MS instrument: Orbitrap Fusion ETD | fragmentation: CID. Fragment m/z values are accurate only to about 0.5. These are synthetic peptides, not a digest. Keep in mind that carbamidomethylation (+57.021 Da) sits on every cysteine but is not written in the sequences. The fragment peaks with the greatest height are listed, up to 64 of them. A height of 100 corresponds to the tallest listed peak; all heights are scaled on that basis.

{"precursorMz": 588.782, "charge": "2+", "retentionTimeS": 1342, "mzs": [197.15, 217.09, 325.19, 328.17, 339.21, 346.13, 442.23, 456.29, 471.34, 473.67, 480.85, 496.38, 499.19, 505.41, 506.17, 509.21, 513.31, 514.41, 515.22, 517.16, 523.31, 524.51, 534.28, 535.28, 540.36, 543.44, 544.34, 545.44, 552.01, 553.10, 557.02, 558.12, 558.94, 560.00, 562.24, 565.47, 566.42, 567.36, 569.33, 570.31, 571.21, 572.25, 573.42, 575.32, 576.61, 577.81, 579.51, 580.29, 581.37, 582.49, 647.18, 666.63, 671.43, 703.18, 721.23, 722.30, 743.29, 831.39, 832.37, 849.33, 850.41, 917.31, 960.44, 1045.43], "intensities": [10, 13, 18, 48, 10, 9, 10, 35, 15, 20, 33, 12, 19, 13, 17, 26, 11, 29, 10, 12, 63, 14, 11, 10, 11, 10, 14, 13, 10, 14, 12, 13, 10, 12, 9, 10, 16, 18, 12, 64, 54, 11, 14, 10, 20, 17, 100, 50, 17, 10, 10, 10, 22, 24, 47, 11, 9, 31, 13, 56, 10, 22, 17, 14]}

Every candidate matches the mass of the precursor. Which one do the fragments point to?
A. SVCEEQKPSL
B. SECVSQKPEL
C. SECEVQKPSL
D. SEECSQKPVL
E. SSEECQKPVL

Answer: D, SEECSQKPVL. Matches (b and y ions) = 4 for A, 6 for B, 9 for C, 15 for D and 8 for E.

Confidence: confident, 99%
Explained peaks:
- b2, 217.09
- y3, 328.17
- b3, 346.13
- y4, 456.29
- y8(2+), 480.85
- b4, 506.17
- b9(2+), 523.31
- y5-17, 567.36
- parent-18(2+), 579.51
- y6, 671.43
- b6-18, 703.18
- b6, 721.23
- b6 isotope, 722.30
- y7, 831.39
- y7 isotope, 832.37
- b7, 849.33
- b7 isotope, 850.41
- y8, 960.44
- b9, 1045.43